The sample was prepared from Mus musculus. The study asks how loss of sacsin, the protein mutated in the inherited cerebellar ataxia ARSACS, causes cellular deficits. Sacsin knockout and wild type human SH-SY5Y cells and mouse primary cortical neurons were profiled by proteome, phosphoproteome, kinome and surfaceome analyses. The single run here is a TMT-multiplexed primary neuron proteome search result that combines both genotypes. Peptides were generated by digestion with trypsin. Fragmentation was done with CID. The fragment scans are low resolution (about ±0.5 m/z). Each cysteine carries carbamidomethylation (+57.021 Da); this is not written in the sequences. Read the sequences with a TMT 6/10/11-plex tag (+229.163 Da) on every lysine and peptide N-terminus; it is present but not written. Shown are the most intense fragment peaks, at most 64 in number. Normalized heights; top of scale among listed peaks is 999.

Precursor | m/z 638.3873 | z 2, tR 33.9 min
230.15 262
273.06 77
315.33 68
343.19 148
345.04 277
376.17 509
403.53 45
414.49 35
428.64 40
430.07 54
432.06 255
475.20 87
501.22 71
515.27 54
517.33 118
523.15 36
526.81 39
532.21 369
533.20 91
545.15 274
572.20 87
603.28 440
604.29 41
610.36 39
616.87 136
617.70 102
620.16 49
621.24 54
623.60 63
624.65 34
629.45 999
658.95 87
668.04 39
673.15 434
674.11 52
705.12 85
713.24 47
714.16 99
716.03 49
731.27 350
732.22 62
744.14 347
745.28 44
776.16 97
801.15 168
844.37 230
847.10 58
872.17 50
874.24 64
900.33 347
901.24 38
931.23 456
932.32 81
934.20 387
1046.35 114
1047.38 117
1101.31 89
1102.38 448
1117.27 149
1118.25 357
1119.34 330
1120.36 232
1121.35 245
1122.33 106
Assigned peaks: y1+ at 376.17, y2+ at 475.20, y3+ at 532.21, y4+ at 603.28, y5+ at 731.27, y6+ at 844.37, y7+ at 931.23, b1+ at 345.04, b2+ at 432.06, b3+ at 545.15, b4+ at 673.15, b5+ at 744.14, b6+ at 801.15, b7+ at 900.33, y3-NH3+ at 515.27, precursor-H2O++ at 629.45, y3+ isotope at 533.20, y4+ isotope at 604.29, b4+ isotope at 674.11, y5+ isotope at 732.22, b5+ isotope at 745.28, b7+ isotope at 901.24, y7+ isotope at 932.32
Likeliest peptide: DSIQAGVK
Conf.: very strong, 99%
Mods: only the fixed ones | Precursor mass error: +0.0 ppm | Backbone bonds with an ion: 7 of 7 | Organism: Mus musculus | Neutral mass: 1274.760 Da | Residues the ladder does not order: none